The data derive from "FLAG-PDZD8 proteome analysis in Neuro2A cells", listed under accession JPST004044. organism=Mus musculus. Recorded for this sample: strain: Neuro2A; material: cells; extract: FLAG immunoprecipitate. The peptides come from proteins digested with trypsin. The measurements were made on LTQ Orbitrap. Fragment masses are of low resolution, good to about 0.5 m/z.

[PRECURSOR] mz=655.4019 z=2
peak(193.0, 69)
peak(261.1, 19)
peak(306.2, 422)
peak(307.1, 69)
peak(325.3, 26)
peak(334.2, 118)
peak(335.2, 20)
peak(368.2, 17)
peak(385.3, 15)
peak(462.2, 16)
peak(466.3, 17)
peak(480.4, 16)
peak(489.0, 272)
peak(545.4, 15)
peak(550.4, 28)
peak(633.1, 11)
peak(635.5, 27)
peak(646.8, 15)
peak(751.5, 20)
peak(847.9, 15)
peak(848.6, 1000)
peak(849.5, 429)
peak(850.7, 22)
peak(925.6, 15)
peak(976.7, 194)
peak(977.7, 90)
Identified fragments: 385.3 -> y3, 848.6 -> y8, 976.7 -> y9, 489.0 -> y9^2, 334.2 -> b2, 925.6 -> b8, 480.4 -> y4-18, 635.5 -> y6-17, 193.0 -> a1, 306.2 -> a2, 849.5 -> y8 isotope, 977.7 -> y9 isotope
Leading candidate: [+57.0215]-YLKPVPGLPLR
Certainty: 0.85
Other contenders: something unlisted [0.15]
Modifications: carbamidomethylation on the N-terminus; Monoisotopic mass: 1308.7918 Da; Precursor mass error: -1.9 ppm; Matched intensity: 90%; Backbone bonds with an ion: 3 of 10; Measured neutral mass: 1308.789 Da; Residues the ladder does not order: Y1-L2, P4-L8, P9-R11